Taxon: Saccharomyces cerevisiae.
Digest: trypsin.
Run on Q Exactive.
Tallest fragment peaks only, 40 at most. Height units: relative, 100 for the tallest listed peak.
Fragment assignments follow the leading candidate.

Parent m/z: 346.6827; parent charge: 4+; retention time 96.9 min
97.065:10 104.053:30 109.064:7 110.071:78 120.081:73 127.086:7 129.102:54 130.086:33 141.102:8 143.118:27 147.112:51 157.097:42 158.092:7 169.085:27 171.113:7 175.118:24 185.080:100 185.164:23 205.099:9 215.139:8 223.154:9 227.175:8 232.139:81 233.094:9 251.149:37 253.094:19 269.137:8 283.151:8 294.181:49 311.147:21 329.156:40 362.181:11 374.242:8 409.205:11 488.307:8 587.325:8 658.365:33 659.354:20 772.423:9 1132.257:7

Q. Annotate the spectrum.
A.
m/z 147.11: y1 +K
m/z 294.18: y2 +F
m/z 409.21: y3 +D
m/z 659.35: y5 +IH
m/z 772.42: y6 +I
m/z 233.09: b2 +TM
m/z 129.10: y1-H2O
m/z 130.09: y1-NH3
m/z 205.10: a2
m/z 104.05: immonium M
m/z 110.07: immonium H
m/z 120.08: immonium F

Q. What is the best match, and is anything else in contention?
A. TMELHIIHDFK (99%)

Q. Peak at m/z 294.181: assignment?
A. What appears at m/z 294.181 is y2, namely the last 2 residues (FK), charge 1+.

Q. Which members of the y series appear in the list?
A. y1, y2, y3, y5 and y6.

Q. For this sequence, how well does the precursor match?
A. From the calculated m/z, 346.6827, an error of 0.0 ppm follows.

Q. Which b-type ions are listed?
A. b2.